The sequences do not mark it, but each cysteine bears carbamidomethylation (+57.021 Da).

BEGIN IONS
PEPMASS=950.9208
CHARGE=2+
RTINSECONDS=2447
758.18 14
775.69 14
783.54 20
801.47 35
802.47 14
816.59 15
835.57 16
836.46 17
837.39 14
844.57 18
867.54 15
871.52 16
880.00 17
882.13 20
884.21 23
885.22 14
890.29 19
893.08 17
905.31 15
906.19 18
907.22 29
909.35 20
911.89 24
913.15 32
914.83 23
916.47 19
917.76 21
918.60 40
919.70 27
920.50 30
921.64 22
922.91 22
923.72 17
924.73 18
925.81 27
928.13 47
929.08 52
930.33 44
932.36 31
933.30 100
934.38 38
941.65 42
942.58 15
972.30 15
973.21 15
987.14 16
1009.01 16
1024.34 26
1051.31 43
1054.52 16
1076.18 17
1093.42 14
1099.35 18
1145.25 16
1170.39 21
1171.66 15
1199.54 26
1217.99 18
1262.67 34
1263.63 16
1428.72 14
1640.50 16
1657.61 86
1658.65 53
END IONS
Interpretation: DYDLSHAQSTYFNDPK (almost certain)
Elemental formula: C84H117N21O30; Error: -0.2 ppm; Bond coverage: 7 of 15; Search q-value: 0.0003; Protein match: Proprotein convertase subtilisin/kexin type 5 (Pcsk5, Q04592); Residues: 117-132; Species: Mus musculus; Residues the ladder does not order: D1-H6, Y11-F12, N13-D14, P15-K16
Assigned peaks: 783.54 y6 | 884.21 y7 | 885.22 y7 13C | 930.33 b8 | 941.65 precursor-H2O^2 | 1099.35 y9 | 1170.39 y10 | 1428.72 b12 | 1657.61 b14 | 1658.65 b14 13C

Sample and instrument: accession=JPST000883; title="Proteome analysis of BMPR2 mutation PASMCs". Sample species: Mus musculus. The study examines how deleting PERK changes the proteome of pulmonary artery smooth muscle cells carrying a BMPR2 mutation under hypoxia. Cells with conditional PERK knockout are compared with PERK-intact cells, all under hypoxia. Sample conditions: material: pulmonary artery smooth muscle cells; genotype: BMPR2 mutant, PERK conditional knockout; treatment: hypoxia. Protease used: trypsin. The experiment used Orbitrap Fusion ETD as its mass spectrometer. Expect fragment mass errors of up to 0.5 m/z.